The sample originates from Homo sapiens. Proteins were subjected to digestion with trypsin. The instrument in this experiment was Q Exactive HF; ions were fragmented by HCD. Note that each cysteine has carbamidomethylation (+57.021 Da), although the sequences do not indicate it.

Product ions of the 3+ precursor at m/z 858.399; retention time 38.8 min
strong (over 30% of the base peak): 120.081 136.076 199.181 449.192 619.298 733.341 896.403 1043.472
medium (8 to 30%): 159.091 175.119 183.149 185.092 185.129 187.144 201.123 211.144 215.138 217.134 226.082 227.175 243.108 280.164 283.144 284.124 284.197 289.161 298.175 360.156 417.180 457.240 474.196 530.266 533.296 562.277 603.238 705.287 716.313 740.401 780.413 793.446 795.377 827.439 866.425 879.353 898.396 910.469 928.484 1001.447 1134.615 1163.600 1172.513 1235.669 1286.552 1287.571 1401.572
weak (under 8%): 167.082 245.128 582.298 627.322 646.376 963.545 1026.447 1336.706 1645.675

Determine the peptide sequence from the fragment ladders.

With a charge of 3+, the precursor at m/z 858.399 amounts to 2572.175 Da as a neutral molecule.

From the C-terminus, the y series, with water plus one proton (19.018) as its origin:
y1 175.119: +156.101 = R
y2 289.161: +114.042 = N
y3 449.192: +160.031 = C(+57.02)
y4 562.277: +113.085 = L/I
y5 619.298: +57.021 = G
y6 733.341: +114.043 = N
y7 896.403: +163.062 = Y
y8 1043.472: +147.069 = F
y9 1172.513: +129.041 = E
y10 1286.552: +114.039 = N
y11 1401.572: +115.020 = D
Difference between MH+ and the last y ion: 1171.61 = a gap, not read here

The b ladder begins at 1.007 (a proton) and is read from the N-terminus:
b2 227.175: +226.168 = a gap consistent with L/I + L/I
b3 284.197: +57.022 = G
b5 530.266: +246.069 = a gap consistent with D + M
b6 627.322: +97.056 = P
b7 740.401: +113.079 = L/I
b8 827.439: +87.038 = S
b9 928.484: +101.045 = T

Given the precursor mass, the b ion at 928.484 and the y ion at 1401.572 break bonds that are 244.13 apart: a gap consistent with F + P, or L/I + M

So far the sequence reads {226.168}G{246.069}PLST{244.13}DNEFYNGLCNR, with masses in place of the unread parts. Each L may be isoleucine.

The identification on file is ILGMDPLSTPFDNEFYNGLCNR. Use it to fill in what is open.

The gap of 226.168 is IL, calculated 226.168.
The gap of 246.069 is MD, calculated 246.067.
The gap of 244.13 is PF, calculated 244.121.
Its calculated mass is 2572.173 Da, and the precursor gives 2572.175.

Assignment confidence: 99%
Annotation:
ion	m/z
immonium F	120.081
immonium Y	136.076
y1	175.119
internal PL-CO	183.149
a2	199.181
internal LS	201.123
internal PL	211.144
internal PF-CO	217.134
b2	227.175
internal PF	245.128
internal PLS-H2O	280.164
b3	284.197
y2	289.161
internal PLS	298.175
internal PFD	360.156
internal LGMD	417.180
y3	449.192
internal PFDN	474.196
b5	530.266
y4	562.277
internal PFDNE	603.238
y5	619.298
b6	627.322
y6-NH3	716.313
y6	733.341
b7	740.401
b8	827.439
y7	896.403
b9-H2O	910.469
b9	928.484
y8-NH3	1026.447
y8	1043.472
y9	1172.513
y10	1286.552
y11	1401.572